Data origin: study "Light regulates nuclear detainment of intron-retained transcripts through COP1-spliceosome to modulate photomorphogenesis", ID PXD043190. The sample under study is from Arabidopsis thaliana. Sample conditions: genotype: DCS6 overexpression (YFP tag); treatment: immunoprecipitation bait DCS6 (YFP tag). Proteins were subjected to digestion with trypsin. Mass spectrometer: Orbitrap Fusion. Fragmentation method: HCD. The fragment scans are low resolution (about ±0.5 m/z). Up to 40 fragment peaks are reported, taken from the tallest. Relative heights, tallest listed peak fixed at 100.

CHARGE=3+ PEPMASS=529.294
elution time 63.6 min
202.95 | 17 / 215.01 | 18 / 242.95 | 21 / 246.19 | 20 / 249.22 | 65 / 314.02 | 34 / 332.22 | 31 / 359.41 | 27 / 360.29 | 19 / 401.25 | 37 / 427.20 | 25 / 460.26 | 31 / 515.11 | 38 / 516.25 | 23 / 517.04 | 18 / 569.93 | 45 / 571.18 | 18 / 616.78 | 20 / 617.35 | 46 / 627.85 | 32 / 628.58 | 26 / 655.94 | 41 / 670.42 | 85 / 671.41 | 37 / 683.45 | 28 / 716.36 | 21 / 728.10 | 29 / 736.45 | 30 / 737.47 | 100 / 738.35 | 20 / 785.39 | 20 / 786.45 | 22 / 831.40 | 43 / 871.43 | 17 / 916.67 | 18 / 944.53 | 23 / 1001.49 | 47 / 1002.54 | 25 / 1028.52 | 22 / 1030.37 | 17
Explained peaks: 246.19 (y(2)) | 359.41 (y(3)) | 460.26 (y(4)) | 670.42 (y(6)) | 785.39 (y(7)) | 1028.52 (y(9)) | 515.11 (y(9)++) | 571.18 (y(10)++) | 627.85 (y(11)++) | 202.95 (b(2)) | 332.22 (b(3)) | 401.25 (b(7)++) | 683.45 (y(12)-H2O++) | 314.02 (b(3)-H2O) | 427.20 (b(4)-H2O) | 671.41 (y(6) iso1)
Assignment: N[Deamidated]SELIDKDPLTLVK, leaning
Observed mass: 1584.860 Da